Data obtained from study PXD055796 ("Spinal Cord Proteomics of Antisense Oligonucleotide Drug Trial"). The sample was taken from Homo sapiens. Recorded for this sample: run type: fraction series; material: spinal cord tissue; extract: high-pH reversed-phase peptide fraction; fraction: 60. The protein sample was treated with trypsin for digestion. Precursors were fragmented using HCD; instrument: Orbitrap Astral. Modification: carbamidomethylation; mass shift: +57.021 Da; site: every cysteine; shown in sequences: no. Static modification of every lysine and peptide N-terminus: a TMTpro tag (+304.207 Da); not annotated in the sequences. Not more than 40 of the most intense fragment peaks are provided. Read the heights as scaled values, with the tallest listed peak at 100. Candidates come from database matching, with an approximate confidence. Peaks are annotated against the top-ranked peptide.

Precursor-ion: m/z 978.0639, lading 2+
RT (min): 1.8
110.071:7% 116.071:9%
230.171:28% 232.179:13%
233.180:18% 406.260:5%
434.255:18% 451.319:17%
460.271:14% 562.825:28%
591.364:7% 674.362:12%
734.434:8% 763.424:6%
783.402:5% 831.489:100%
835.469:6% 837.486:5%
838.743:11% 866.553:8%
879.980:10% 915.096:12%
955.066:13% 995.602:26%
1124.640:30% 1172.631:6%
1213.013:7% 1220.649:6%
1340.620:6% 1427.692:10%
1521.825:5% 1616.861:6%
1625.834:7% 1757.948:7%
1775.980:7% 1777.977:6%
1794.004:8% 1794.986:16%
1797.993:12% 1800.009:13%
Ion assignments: [(406.260, "a1"), (434.255, "b1"), (451.319, "y1"), (562.825, "b4²⁺"), (734.434, "y4"), (831.489, "y5"), (866.553, "b2"), (995.602, "b3"), (1124.640, "b4")]
What it could be: {"EKEEPPGEK": "99%"}
Molecular formula: C68[13C]21H146N14[15N]6O27; Calculated monoisotopic mass: 1954.1193 Da; Error: -3.1 ppm; Share of listed intensity explained: 45%; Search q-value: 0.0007; Organism: Homo sapiens; Residues the ladder does not order: P6-E8